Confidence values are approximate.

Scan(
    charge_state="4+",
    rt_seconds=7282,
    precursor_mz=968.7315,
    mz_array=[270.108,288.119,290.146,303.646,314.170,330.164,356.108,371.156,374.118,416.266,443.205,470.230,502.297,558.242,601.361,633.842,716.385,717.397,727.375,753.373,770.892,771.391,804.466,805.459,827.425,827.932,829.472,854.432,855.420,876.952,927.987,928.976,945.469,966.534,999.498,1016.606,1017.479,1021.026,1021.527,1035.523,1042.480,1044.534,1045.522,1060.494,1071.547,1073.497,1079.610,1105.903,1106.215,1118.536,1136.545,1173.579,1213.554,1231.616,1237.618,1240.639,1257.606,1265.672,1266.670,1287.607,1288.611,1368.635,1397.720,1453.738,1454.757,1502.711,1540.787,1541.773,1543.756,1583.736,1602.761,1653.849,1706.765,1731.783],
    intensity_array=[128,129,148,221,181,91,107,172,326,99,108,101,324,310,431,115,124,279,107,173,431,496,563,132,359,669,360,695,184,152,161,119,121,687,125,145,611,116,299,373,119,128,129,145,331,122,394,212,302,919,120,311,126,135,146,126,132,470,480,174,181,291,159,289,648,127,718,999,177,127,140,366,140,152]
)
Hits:
  LAEEDPTFRVETNVETGETVISGMGELHLDVLVDR at M+1 0.40
  LAEEDPTFR[Deamidated]VETNVETGETVISGMGELHLDVLVDR 0.30
  LAEEDPTFRVETN[Deamidated]VETGETVISGMGELHLDVLVDR 0.15
From protein: Elongation factor G (fusA, Q8DVV4) | Residues: 429-463 | Protein's organism: Streptococcus mutans | Neutral mass: 3870.897 Da (M+1 peak)
Peaks accounted for (top candidate):
| m/z | ion |
|---|---|
| 270.108 | internal ETG-H2O |
| 288.119 | internal ETG |
| 290.146 | y2 |
| 314.170 | b3 |
| 330.164 | internal VET |
| 356.108 | internal EED-H2O |
| 374.118 | internal EED |
| 443.205 | b4 |
| 502.297 | y4 |
| 558.242 | b5 |
| 601.361 | y5 |
| 716.385 | y6 |
| 727.375 | y13++ |
| 770.892 | y14++ |
| 771.391 | y14++ 13C |
| 827.425 | y15++ |
| 827.932 | y15++ 13C |
| 829.472 | y7 |
| 876.952 | y16++ |
| 966.534 | y8 |
| 1042.480 | b9-NH3 |
| 1079.610 | y9 |
| 1265.672 | y11 |
| 1266.670 | y11 13C |
| 1287.607 | b11 |
| 1288.611 | b11 13C |
| 1397.720 | y26-H2O++ |
| 1453.738 | y13 |
| 1502.711 | b13 |
| 1540.787 | y14 |
| 1583.736 | b14-H2O |
| 1653.849 | y15 |

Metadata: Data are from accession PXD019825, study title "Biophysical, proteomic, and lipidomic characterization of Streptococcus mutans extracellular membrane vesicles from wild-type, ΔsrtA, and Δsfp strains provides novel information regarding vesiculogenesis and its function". Derived from Streptococcus mutans serotype C. The sample was digested using trypsin. The spectra were recorded on Q Exactive HF.